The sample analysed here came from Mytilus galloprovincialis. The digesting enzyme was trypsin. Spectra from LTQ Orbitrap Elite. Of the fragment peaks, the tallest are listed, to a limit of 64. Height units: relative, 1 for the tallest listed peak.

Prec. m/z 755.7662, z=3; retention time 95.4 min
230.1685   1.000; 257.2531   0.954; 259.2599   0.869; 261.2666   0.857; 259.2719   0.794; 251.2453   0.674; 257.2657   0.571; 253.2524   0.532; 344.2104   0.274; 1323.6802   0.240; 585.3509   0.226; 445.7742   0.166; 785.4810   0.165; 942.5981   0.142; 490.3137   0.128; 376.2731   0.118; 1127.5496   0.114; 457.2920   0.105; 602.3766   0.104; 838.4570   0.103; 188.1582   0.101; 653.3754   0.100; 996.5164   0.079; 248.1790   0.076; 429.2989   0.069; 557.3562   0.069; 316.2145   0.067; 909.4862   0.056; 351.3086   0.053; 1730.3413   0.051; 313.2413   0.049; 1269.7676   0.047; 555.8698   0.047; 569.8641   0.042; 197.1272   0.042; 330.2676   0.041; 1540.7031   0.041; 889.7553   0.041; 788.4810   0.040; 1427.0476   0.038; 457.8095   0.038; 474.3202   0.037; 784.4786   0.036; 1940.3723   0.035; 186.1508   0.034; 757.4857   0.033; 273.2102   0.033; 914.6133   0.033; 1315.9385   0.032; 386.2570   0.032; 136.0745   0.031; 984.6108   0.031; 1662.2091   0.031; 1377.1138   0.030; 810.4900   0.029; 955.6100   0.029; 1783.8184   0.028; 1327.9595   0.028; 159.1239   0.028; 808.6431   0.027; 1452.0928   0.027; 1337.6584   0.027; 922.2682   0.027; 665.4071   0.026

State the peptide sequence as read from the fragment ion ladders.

In neutral form, the 3+ precursor at m/z 755.7662 has a mass of 2264.277 Da.

With water plus a proton (19.018) as the starting point, the y ladder from the C-terminus reads:
y1 376.2731: +357.2553 = K(+229.16)
y2 490.3137: +114.0406 = N
y3 653.3754: +163.0617 = Y
y5 838.4570: +185.0816 = a gap that could be A + N, or G + Q
y6 909.4862: +71.0292 = A
y7 996.5164: +87.0302 = S
y8 1127.5496: +131.0332 = M
y10 1323.6802: +196.1306 = a gap that could be P + V
Remainder from the last y ion to MH+: 941.60 = residues left unassigned

b fragments, read from the N-terminus, starting with one proton (1.007):
b1 344.2104: +343.2031 = N with the terminal +229.16
b2 457.2920: +113.0816 = L/I
b3 585.3509: +128.0589 = Q
b4 942.5981: +357.2472 = K(+229.16)
b(n) 1269.7676: +327.1695 = residues left unassigned

Combined: (tmt)-NLQK(tmt)(196.1306 Da)MSA(185.0816 Da)YNK(tmt). These steps give only the mass of each gap. I and L are not distinguished.

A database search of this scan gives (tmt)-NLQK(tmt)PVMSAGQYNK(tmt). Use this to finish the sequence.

The gap of 196.1306 is PV, calculated 196.121.
The gap of 185.0816 is GQ, calculated 185.080.
The peptide's calculated mass is 2264.292 Da.

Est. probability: 99%
Marked peaks: [(376.27, "y1"), (490.31, "y2"), (653.38, "y3"), (838.46, "y5"), (909.49, "y6"), (996.52, "y7"), (1127.55, "y8"), (1323.68, "y10"), (344.21, "b1"), (457.29, "b2"), (585.35, "b3"), (942.60, "b4"), (569.86, "b6++"), (1269.77, "b7"), (316.21, "a1"), (429.30, "a2"), (557.36, "a3"), (914.61, "a4"), (136.07, "imm(Y)"), (230.17, "cleaved tag")]